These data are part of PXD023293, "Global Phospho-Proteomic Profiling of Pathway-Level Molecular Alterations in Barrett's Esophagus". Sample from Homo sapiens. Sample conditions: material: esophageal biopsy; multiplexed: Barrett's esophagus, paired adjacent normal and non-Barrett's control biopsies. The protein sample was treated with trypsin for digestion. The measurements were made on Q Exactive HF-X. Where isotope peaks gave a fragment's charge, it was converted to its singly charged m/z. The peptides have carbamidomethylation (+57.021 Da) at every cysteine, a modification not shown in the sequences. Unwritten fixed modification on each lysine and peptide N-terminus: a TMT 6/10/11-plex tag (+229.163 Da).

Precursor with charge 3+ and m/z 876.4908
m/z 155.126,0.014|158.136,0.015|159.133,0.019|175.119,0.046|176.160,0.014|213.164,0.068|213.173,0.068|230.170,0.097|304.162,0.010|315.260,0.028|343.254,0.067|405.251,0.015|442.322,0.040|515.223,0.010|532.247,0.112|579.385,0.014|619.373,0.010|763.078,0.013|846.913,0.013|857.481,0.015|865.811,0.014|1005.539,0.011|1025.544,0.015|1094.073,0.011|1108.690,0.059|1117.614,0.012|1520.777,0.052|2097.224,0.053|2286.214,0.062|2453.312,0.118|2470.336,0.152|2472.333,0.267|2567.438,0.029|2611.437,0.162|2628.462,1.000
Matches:
  IVHKGDECILKDNNER, probability 99%
Formula: C104[13C]12H194N29[15N]3O34S | Matched intensity: 19% | Backbone bonds with an ion: 9 of 15 | Precursor neutral mass: 2626.451 Da
Interpreted peaks: y4 = 532.247, intact tag = 230.170, b1 = 343.254, b6 = 1108.690, y1 = 175.119, b2 = 442.322, a1 = 315.260, b3 = 579.385, y7 = 1117.614, y4-NH3 = 515.223, b7^2+ = 619.373, y2 = 304.162